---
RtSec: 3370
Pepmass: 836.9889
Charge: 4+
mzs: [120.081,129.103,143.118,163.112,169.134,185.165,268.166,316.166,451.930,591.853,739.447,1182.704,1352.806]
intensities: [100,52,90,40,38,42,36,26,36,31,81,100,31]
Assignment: VLGKHVSLEGFAQPVAVFLGIPFAKPPLGSLR (tentative, 60%)
Fragment matches: y11 = 1182.70 | F immonium = 120.08 | y7 = 739.45 | a2 = 185.17 | int(PVA) = 268.17 | y11²⁺ = 591.85 | y13 = 1352.81 | int(PFA) = 316.17

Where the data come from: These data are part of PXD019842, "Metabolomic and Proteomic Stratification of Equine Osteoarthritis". The specimen is from Equus caballus. Proteins were subjected to digestion with trypsin. The measurements were made on Q Exactive.